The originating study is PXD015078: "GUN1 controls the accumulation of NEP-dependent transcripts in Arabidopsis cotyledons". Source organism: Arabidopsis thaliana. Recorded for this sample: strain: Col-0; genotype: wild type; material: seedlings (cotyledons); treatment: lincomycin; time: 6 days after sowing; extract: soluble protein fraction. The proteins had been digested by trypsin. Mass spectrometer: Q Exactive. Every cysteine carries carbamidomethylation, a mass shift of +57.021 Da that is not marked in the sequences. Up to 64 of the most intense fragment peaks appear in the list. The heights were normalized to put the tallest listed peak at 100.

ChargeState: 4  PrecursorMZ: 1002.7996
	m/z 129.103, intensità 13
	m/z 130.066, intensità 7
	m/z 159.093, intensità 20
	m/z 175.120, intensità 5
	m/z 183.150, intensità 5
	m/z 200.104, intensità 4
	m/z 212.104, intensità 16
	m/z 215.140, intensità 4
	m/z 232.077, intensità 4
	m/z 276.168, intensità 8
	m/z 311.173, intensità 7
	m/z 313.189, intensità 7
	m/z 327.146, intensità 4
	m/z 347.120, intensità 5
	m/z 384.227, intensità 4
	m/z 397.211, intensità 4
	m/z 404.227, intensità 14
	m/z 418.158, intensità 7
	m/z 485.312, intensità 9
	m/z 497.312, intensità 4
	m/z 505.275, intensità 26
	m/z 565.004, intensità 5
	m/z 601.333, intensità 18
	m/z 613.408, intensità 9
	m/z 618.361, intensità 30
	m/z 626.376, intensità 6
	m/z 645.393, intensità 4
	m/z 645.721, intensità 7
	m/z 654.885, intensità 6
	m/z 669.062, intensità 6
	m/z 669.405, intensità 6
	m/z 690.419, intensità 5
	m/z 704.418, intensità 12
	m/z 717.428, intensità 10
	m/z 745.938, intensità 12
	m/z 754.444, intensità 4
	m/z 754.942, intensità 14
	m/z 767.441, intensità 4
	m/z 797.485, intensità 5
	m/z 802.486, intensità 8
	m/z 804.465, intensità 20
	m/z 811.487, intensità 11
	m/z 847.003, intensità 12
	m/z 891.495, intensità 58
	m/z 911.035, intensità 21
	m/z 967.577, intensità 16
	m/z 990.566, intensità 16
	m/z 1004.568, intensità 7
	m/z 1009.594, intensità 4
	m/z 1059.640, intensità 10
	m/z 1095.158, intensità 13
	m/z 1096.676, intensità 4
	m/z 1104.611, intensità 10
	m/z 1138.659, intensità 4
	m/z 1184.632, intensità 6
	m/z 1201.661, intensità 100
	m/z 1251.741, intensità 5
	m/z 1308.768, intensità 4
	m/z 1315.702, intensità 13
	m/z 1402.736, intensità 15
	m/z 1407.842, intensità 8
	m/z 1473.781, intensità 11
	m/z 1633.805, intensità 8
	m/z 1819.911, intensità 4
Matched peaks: 159.093 Imm-W, 175.120 y1, 200.104 int. AQ, 212.104 int. NP, 215.140 int. TL, 232.077 int. CA, 276.168 y2, 311.173 int. PNV, 313.189 int. LAQ, 347.120 int. WC, 384.227 int. AQLA, 397.211 int. PIAD, 404.227 y4, 418.158 int. AWC, 485.312 b5, 505.275 y5, 565.004 b17³⁺, 601.333 y12²⁺, 613.408 b6, 618.361 y6, 626.376 b12²⁺, 645.393 b19³⁺, 654.885 b13²⁺, 669.062 b20³⁺, 704.418 b14²⁺, 717.428 y7, 745.938 b15-H2O²⁺, 754.942 b15²⁺, 802.486 b16-H2O²⁺, 804.465 y8, 811.487 b16²⁺, 847.003 b17²⁺, 891.495 y9, 911.035 b18²⁺, 967.577 b19²⁺, 990.566 y10, 1059.640 b21²⁺, 1095.158 b22²⁺, 1104.611 y11, 1138.659 b11, 1184.632 y12-NH3, 1201.661 y12, 1251.741 b12, 1308.768 b13, 1315.702 y13, 1402.736 y14, 1407.842 b14, 1473.781 y15, 1633.805 y16, 1819.911 y17
Interpretation: KVSGLKPIADELGVTLAQLAIAWCASNPNVSSVITGATR
Posterior probability: 99%
Also possible: none found
Calculated monoisotopic mass: 4007.1514 Da
Matched intensity: 89%
Bonds covered: 29 of 38
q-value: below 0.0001
Protein match: Probable voltage-gated potassium channel subunit beta (KAB1, O23016)
Protein positions: 250-288
Protein's organism: Arabidopsis thaliana
Observed mass: 4007.169 Da
Order taken from the database: K1-L5, P7-E11, G36-A37